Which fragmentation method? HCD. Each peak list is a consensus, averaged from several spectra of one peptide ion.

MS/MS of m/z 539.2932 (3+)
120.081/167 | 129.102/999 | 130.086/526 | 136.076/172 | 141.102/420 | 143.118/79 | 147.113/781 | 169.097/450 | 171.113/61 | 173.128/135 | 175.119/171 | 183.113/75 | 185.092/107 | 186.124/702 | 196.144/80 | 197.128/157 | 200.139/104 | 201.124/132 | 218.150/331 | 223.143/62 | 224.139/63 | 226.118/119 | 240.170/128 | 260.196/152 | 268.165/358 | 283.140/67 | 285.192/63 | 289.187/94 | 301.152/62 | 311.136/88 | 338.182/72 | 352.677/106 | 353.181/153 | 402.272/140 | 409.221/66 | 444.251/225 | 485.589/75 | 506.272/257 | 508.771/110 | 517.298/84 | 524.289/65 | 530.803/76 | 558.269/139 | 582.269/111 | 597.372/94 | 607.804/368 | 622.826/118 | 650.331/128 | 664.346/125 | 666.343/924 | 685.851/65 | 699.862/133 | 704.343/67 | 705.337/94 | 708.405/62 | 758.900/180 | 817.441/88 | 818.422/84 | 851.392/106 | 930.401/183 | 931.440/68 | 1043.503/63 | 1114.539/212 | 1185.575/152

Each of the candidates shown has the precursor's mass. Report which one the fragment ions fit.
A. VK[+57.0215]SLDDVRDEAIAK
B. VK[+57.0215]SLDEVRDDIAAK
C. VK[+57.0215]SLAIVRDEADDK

Chosen: B (VK[+57.0215]SLDEVRDDIAAK). Number of matched b and y ions: 10 for A, 14 for B and 5 for C.

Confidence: highly likely, 95%
Could also be: [+57.0215]-VKSLDEVRDDIAAK [less likely, 5%]
Peak identities (first sequence): 129.10 y1-H2O+, 130.09 y1-NH3+, 147.11 y1+, 200.14 y2-H2O+, 201.12 y2-NH3+, 218.15 y2+, 268.17 b2-NH3+, 285.19 b2+, 289.19 y3+, 402.27 y4+, 444.25 y8++, 506.27 y13+++, 508.77 y9++, 517.30 y5+, 607.80 b10++, 622.83 y11++, 664.35 b11++, 666.34 y12++, 699.86 b12++, 758.90 y13++, 1114.54 y10-NH3+